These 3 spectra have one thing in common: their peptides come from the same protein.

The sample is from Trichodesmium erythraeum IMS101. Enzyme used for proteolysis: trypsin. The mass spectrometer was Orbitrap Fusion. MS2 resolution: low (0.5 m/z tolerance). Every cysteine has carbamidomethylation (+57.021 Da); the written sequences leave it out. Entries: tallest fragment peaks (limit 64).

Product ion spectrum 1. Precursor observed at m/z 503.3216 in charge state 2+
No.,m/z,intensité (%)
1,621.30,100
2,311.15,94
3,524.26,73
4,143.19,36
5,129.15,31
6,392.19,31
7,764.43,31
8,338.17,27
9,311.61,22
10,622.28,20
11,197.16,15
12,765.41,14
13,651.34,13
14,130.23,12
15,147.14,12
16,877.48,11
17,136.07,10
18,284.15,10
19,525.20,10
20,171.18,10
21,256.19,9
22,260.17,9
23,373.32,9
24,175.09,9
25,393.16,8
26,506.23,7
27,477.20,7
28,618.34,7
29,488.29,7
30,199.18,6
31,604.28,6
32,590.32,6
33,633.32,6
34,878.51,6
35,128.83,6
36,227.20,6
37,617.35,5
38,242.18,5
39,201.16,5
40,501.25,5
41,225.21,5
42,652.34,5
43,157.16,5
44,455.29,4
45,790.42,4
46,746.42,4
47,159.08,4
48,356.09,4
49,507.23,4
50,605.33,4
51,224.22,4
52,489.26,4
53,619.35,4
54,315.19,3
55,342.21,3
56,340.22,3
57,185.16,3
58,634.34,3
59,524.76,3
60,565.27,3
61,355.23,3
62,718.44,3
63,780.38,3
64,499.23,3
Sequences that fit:
#1 KIIYDLLK | 99%
Fragment ions: y1-H2O (129.15) | y6 (764.43) | b3-NH3 (338.17) | y6 13C (765.41) | y5 (651.34) | y1 (147.14) | y7 (877.48) | immonium Y (136.07) | y2 (260.17) | y3 (373.32) | y4 (488.29) | y7 13C (878.51) | b4-NH3 (501.25) | b2-NH3 (225.21) | y5 13C (652.34) | b2-H2O (224.22) | a6 (718.44)

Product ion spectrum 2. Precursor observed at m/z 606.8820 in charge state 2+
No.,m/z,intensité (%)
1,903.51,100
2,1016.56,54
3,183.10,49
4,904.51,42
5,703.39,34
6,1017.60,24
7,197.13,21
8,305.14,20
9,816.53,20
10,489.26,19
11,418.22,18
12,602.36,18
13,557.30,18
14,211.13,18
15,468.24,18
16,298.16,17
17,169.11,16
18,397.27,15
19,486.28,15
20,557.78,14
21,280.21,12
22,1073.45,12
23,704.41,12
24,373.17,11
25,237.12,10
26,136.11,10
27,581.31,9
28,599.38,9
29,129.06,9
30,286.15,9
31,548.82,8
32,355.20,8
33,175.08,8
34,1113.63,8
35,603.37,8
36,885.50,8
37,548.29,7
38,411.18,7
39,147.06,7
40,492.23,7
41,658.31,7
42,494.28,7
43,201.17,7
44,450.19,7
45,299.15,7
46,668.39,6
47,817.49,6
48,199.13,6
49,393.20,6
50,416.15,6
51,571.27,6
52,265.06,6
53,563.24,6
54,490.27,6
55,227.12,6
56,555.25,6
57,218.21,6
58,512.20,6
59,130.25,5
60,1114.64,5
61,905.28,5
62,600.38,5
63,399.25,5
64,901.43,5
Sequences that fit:
#1 VPLSLTLAISAK | 99%
Fragment ions: y9 (903.51) | y10 (1016.56) | y9 13C (904.51) | y7 (703.39) | y10 13C (1017.60) | b2 (197.13) | y3 (305.14) | y8 (816.53) | y5 (489.26) | y4 (418.22) | y6 (602.36) | y11++ (557.30) | a2 (169.11) | b4 (397.27) | y7 13C (704.41) | y1-H2O (129.06) | y11 (1113.63) | y6 13C (603.37) | y9-H2O (885.50) | y1 (147.06) | b5-H2O (492.23) | y2-NH3 (201.17) | y8 13C (817.49) | y5 13C (490.27) | y2 (218.21) | y11 13C (1114.64)

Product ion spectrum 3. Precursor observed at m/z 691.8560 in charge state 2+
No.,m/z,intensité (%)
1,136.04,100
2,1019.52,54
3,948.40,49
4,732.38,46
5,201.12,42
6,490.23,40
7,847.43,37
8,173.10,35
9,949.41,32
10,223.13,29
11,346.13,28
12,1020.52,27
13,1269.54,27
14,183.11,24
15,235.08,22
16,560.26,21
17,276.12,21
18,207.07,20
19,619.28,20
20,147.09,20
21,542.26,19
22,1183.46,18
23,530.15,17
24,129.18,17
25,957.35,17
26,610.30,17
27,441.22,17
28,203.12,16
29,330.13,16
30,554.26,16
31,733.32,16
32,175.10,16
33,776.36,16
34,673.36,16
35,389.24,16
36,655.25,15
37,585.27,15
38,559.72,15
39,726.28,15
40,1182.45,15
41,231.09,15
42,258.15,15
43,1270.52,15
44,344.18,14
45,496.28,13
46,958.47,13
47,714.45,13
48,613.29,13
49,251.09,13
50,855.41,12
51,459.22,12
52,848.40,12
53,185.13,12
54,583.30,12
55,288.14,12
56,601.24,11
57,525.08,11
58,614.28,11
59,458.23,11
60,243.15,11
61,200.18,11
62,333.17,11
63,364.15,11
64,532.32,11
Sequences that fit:
#1 ISYATDLETIEK | 99%
Fragment ions: immonium Y (136.04) | y9 (1019.52) | y8 (948.40) | y6 (732.38) | b2 (201.12) | y4 (490.23) | y7 (847.43) | a2 (173.10) | y8 13C (949.41) | b3-H2O (346.13) | y9 13C (1020.52) | y11 (1269.54) | b2-H2O (183.11) | y2 (276.12) | y5 (619.28) | y1 (147.09) | y6 13C (733.32) | y3 (389.24) | y10 (1182.45) | y2-H2O (258.15) | y11 13C (1270.52) | y7 13C (848.40) | y5-H2O (601.24) | b3 (364.15)

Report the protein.
Aminotransferase (Tery_0293, Q119Q1).

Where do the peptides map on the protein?
VPLSLTLAISAK (10-21), KIIYDLLK (301-308), ISYATDLETIEK (364-375).

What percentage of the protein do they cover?
covered=32; length=390 residues; coverage=8%